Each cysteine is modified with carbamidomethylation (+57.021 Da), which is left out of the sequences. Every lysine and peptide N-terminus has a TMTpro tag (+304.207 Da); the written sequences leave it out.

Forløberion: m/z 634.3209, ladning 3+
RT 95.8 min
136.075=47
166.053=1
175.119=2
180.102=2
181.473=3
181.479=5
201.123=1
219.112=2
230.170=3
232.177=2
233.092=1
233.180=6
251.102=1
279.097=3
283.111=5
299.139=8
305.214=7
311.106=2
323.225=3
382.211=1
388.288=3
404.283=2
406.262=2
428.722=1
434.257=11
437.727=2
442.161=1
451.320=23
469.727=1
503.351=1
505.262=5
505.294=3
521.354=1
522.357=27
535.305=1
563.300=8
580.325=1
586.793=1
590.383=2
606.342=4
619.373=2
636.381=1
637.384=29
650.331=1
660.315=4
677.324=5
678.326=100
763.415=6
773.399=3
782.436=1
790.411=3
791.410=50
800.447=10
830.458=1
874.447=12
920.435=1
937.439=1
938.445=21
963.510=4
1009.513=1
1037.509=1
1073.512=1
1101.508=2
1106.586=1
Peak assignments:
678.326	b3
791.410	b4
136.075	imm(Y)
637.384	y3
522.357	y2
451.320	y1
938.445	b5
874.447	b5-CH4SO
434.257	b1
800.447	y4
563.300	b2
305.214	whole tag
763.415	a4
283.111	internal M[Oxidation]Y-CO
963.510	y5
660.315	b3-H2O
773.399	b4-H2O
279.097	internal YD
1101.508	b6
619.373	y3-H2O
406.262	a1
311.106	internal M[Oxidation]Y
442.161	internal YYD
1037.509	b6-CH4SO
1073.512	a6
251.102	internal YD-CO
535.305	a2
920.435	b5-H2O
782.436	y4-H2O
650.331	a3
Rank 1: EEDIM[Oxidation]YYDAK
How sure: almost certain, 99%
Competing matches: -
Molecular formula: C72[13C]14H131N13[15N]4O28S
Mass error: -0.7 ppm
Protein's organism: Mus musculus
Order not shown by the fragments: none

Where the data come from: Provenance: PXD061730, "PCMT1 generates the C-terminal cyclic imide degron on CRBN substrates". Species in the dataset: Homo sapiens and Mus musculus. Sample conditions: run type: fraction series; material: hippocampus; tmt channels: wild type and Crbn knockout mice (4 each); fraction: 10. Proteins were subjected to digestion with trypsin. Peptides were fragmented with HCD and the spectra were recorded on Orbitrap Eclipse.